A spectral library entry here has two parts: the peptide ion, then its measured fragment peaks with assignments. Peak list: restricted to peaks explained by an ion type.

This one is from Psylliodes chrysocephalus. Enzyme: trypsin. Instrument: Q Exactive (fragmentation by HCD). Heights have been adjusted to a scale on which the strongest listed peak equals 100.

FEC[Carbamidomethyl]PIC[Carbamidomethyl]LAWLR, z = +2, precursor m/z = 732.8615
1028.572, 100 "y8";
133.043, 52 "immonium C(cam)";
120.081, 51 "immonium F";
818.432, 39 "y6";
277.119, 38 "b2";
249.123, 35 "a2";
594.803, 33 "y9^2+";
1188.604, 28 "y9";
437.148, 25 "b3";
175.119, 24 "y1";
514.788, 22 "y8^2+";
474.276, 18 "y3";
371.175, 17 "internal-C[Carbamidomethyl]PI";
545.322, 15 "y4";
658.406, 11 "y5";
931.525, 10 "y7";
288.202, 10 "y2";
159.091, 9 "immonium W";
586.294, 7 "y9-NH3^2+";
409.154, 5 "a3"
Probability: 99%

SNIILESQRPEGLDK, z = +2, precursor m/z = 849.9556
315.166, 100 "b3";
202.082, 85 "b2";
1271.661, 62 "y11";
1158.574, 39 "y10";
428.250, 30 "b4";
1029.533, 29 "y9";
1384.745, 25 "y12";
692.874, 25 "y12^2+";
262.139, 18 "y2";
658.341, 16 "y6";
841.448, 15 "prec-NH3^2+";
432.245, 15 "y4";
749.420, 14 "y13^2+";
1041.573, 13 "b9";
636.334, 13 "y11^2+";
147.113, 13 "y1";
287.171, 11 "a3";
1552.790, 10 "b14";
1267.656, 9 "b11";
814.443, 8 "y7";
1437.771, 8 "b13";
130.087, 8 "y1-NH3";
129.102, 8 "y1-H2O";
942.498, 7 "y8";
1140.569, 6 "y10-H2O";
400.254, 6 "a4";
227.174, 5 "internal-II";
199.181, 4 "internal-II-CO";
185.056, 4 "b2-NH3"
Probability: 99%

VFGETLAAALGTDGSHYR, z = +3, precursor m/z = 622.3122
219.149, 100 "a2";
892.391, 94 "y8";
1005.476, 39 "y9";
1076.510, 35 "y10";
619.294, 33 "y5";
1147.549, 32 "y11";
247.144, 32 "b2";
256.165, 27 "internal-LAA";
327.202, 23 "internal-LAAA";
1218.586, 21 "y12";
288.119, 20 "internal-GET";
175.119, 19 "y1";
734.320, 17 "y6";
214.118, 16 "internal-AAA";
270.109, 15 "internal-GET-H2O";
835.368, 15 "y7";
304.164, 13 "b3";
574.280, 11 "y11^2+";
503.239, 10 "y9^2+";
755.375, 10 "b16-H2O^2+"
Probability: 99%

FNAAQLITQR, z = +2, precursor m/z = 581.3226
262.118, 100 "b2";
120.081, 90 "immonium F";
758.452, 61 "y6";
333.155, 54 "b3";
829.489, 54 "y7";
900.526, 54 "y8";
630.393, 51 "y5";
517.309, 39 "y4";
404.229, 36 "y3";
245.092, 20 "b2-NH3";
175.119, 14 "y1";
234.124, 11 "a2";
741.425, 11 "y6-NH3";
186.087, 10 "internal-NA";
1014.563, 9 "y9";
257.124, 7 "internal-NAA";
303.177, 7 "y2";
158.092, 7 "y1-NH3";
86.097, 7 "immonium L/I";
101.071, 6 "immonium Q";
316.128, 6 "b3-NH3";
387.166, 5 "b4-NH3";
271.140, 5 "internal-AAQ";
370.723, 4 "y6-H2O^2+";
200.103, 4 "internal-AQ";
384.225, 4 "internal-AAQL";
740.442, 3 "y6-H2O";
315.145, 3 "b3-H2O";
515.223, 3 "b5-NH3";
143.082, 3 "internal-AA";
645.334, 3 "b6";
572.806, 3 "prec-NH3^2+";
286.150, 3 "y2-NH3";
242.151, 3 "internal-QL";
532.249, 2 "b5";
628.308, 2 "b6-NH3";
227.176, 2 "internal-LI";
84.045, 2 "immonium Q-NH3";
199.180, 1 "internal-LI-CO";
500.286, 1 "y4-NH3";
212.103, 1 "internal-TQ-H2O";
230.114, 1 "internal-TQ";
313.188, 1 "internal-AQL";
883.497, 1 "y8-NH3"
Probability: 99%